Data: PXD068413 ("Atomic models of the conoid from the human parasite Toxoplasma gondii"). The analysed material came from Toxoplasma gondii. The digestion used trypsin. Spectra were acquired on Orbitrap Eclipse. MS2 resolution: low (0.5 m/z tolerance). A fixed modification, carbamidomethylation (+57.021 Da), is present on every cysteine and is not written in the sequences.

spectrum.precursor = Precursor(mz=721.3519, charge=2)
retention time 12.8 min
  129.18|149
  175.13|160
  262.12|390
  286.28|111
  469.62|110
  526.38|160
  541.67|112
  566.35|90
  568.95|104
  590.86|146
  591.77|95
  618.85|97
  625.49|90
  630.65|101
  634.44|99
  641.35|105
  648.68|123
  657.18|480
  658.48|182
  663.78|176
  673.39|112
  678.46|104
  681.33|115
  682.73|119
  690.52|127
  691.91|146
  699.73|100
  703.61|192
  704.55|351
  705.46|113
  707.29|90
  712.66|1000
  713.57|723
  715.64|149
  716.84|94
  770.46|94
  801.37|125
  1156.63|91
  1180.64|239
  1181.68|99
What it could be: {"ERQQMQHLESR": "99%"}
Mods: none; Intensity explained: 46%; Bonds covered: 7 of 10; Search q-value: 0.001; Measured neutral mass: 1440.689 Da
Interpreted peaks: 712.66 (parent-H2O++), 657.18 (y10++), 262.12 (y2), 1180.64 (b9), 526.38 (b8++), 175.13 (y1), 590.86 (b9++), 801.37 (b6), 673.39 (b5), 286.28 (b2), 641.35 (y5), 634.44 (b10++), 1181.68 (b9 iso1), 1156.63 (y9)